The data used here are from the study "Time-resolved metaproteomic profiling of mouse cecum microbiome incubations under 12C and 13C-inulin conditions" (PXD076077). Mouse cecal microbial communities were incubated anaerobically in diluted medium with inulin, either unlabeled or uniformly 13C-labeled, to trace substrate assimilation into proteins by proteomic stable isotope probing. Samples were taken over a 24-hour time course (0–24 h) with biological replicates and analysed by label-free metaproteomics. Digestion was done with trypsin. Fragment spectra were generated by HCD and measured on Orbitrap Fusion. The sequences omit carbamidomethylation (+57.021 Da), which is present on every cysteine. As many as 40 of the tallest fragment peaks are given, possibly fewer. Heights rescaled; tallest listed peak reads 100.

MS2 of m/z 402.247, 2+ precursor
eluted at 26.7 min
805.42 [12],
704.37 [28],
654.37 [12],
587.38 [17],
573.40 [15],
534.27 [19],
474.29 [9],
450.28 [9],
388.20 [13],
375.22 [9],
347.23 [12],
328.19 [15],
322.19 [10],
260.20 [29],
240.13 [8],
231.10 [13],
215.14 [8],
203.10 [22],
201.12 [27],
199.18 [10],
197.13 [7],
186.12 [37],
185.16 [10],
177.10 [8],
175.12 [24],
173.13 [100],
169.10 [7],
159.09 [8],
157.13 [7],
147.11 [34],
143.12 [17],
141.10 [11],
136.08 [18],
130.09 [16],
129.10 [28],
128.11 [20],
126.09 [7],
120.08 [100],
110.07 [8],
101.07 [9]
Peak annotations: y1-18 at 129.10, y1-17 at 130.09, y1 at 147.11, a2 at 203.10, b2 at 231.10, y2 at 260.20, y3 at 347.23, y5 at 573.40
Peptide call: TELISIK, probability 95%
Molecular formula: C36H66N8O12; Share of listed intensity explained: 22%; Bonds covered: 4 of 6; Precursor neutral mass: 802.479 Da; Stretches of unproven order: T1-E2